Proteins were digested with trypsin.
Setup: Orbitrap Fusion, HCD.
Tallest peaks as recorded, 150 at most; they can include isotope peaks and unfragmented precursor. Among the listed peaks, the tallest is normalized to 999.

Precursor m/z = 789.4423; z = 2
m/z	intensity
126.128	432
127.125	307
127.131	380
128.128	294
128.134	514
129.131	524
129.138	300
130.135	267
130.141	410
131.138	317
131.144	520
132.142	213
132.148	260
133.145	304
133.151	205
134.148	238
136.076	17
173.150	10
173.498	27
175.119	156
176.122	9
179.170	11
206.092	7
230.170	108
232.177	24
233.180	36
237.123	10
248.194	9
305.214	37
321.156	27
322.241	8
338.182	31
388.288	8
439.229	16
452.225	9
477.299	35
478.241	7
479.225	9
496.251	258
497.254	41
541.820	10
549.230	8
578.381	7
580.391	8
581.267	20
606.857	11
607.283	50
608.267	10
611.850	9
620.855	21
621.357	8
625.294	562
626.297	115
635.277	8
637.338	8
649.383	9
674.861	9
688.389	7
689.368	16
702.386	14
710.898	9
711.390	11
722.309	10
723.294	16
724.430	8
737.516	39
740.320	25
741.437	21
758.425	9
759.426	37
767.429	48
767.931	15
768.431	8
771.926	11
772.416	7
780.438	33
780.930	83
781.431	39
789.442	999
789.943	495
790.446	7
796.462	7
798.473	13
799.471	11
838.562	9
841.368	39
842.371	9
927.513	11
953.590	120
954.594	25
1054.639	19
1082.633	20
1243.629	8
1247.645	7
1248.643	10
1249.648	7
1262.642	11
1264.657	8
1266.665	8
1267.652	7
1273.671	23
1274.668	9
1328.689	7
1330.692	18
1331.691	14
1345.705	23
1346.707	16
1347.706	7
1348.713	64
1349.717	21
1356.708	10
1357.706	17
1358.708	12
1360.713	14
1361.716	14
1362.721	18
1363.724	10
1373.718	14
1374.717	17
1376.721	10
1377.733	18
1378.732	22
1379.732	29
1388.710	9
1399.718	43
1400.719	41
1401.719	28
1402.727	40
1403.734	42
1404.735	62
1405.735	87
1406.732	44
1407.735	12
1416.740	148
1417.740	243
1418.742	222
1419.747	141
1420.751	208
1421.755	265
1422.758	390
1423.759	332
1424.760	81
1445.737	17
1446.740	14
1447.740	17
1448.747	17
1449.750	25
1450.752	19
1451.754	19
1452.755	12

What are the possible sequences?
[TMTpro]-K[TMTpro]TDEGTYR - very strong, 99%

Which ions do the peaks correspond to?
mz,ion
789.442,precursor²⁺
625.294,y5
129.131,reporter
131.144,reporter
128.134,reporter
789.943,precursor²⁺ iso1
126.128,reporter
130.141,reporter
127.131,reporter
131.138,reporter
127.125,reporter
133.145,reporter
129.138,reporter
128.128,reporter
130.135,reporter
132.148,reporter
496.251,y4
134.148,reporter
132.142,reporter
133.151,reporter
175.119,y1
953.590,b3
626.297,y5 iso1
780.930,precursor-NH3²⁺
607.283,y5-H2O
497.254,y4 iso1
781.431,precursor-NH3²⁺ iso1
737.516,b1
841.368,y7
305.214,cleaved tag
780.438,precursor-H2O²⁺
338.182,y2
321.156,y2-NH3
740.320,y6
954.594,b3 iso1
620.855,b6²⁺
1082.633,b4
1054.639,a4
136.076,immonium Y
439.229,y3
723.294,y6-NH3
702.386,b7²⁺
608.267,y5-NH3
541.820,b4²⁺
722.309,y6-H2O
176.122,y1 iso1
479.225,y4-NH3
838.562,b2
611.850,b6-H2O²⁺
842.371,y7 iso1
621.357,b6²⁺ iso1
790.446,precursor²⁺ iso2
478.241,y4-H2O